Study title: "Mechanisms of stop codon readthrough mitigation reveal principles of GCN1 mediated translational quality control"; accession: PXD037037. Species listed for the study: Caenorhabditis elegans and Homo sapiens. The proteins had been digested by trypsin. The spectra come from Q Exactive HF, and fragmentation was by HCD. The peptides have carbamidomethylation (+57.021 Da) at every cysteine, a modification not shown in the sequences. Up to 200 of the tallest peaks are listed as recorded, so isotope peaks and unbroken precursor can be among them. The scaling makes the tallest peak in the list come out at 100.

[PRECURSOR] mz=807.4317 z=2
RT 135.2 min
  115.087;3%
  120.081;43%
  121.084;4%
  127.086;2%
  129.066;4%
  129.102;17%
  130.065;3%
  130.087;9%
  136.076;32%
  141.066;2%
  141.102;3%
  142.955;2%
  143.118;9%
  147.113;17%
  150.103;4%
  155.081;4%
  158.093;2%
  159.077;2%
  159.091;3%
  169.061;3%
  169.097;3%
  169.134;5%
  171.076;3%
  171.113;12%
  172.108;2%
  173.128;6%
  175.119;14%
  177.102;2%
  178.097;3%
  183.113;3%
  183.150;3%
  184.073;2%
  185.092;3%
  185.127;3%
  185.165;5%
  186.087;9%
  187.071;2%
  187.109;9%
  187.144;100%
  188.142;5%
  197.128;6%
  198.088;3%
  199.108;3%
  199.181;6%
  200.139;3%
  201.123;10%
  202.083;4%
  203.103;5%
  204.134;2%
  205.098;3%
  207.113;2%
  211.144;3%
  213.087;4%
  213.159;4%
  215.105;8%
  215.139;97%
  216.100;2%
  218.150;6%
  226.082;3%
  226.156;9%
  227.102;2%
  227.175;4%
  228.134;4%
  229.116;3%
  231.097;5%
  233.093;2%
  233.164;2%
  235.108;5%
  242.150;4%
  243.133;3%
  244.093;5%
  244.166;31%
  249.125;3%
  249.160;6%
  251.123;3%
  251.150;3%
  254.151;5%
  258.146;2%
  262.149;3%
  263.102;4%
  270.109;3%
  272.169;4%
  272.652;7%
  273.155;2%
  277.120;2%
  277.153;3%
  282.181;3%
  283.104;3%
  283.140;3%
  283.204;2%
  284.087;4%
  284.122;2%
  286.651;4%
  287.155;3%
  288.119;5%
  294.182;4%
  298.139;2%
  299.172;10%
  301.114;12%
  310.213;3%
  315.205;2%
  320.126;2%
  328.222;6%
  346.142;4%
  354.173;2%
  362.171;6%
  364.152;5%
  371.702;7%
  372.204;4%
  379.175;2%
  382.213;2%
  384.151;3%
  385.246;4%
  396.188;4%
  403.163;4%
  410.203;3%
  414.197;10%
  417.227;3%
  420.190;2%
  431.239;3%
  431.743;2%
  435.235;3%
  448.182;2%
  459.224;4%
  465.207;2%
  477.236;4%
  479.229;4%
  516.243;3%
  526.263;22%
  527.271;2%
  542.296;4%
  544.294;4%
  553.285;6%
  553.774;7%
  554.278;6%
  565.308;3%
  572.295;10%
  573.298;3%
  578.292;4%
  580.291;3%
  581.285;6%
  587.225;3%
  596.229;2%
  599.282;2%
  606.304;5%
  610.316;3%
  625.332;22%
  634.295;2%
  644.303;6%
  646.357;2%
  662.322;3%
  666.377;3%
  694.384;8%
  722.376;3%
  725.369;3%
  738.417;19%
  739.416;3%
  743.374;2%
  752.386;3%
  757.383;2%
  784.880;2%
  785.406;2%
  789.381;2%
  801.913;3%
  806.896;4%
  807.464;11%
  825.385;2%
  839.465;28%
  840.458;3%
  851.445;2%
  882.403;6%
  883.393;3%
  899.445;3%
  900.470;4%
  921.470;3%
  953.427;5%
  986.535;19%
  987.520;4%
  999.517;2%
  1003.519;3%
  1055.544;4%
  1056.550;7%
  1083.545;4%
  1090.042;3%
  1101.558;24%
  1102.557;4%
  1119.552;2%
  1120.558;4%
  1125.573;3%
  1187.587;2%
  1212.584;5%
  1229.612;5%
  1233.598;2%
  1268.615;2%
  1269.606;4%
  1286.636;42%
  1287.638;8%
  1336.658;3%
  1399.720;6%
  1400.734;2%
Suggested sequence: TLIGQDFTLVN[Ammonia-loss]GGAPK [70%]
Fragment annotation:
120.081  imm F
121.084  imm F 13C
129.066  int(GA)
129.102  y1-H2O+
130.087  y1-NH3+
141.102  int(AP-CO)
143.118  int(IG-CO)
147.113  y1+
158.093  int(GQ-CO)
169.097  int(AP)
171.113  int(IG)
185.165  int(LV-CO)
186.087  int(GQ)
187.144  a2+
197.128  b2-H2O+
199.181  int(LI-CO)
213.159  int(LV)
215.139  b2+
216.100  int(QD-CO)
226.156  y2-H2O+
227.175  int(LI)
235.108  int(DF-CO)
244.093  int(QD)
244.166  y2+
249.125  int(FT)
263.102  int(DF)
283.104  int(N[Ammonia-loss]GGA)
283.140  int(GGAP)
299.172  int(IGQ)
301.114  int(GQD)
310.213  b3-H2O+
315.205  y3+
328.222  b3+
346.142  int(DFT-H2O)
364.152  int(DFT)
385.246  b4+
414.197  int(IGQD)
448.182  int(GQDF)
477.236  int(DFTL)
526.263  y6+
527.271  y6+ 13C
606.304  y12-H2O++
610.316  b6-H2O+
625.332  y7+
738.417  y8+
739.416  y8+ 13C
757.383  b7-H2O+
839.465  y9+
986.535  y10+
1083.545  y11-H2O+
1101.558  y11+
1102.557  y11+ 13C
1212.584  y12-NH3+
1229.612  y12+
1268.615  y13-H2O+
1269.606  y13-NH3+
1286.636  y13+
1287.638  y13+ 13C
1399.720  y14+
1400.734  y14+ 13C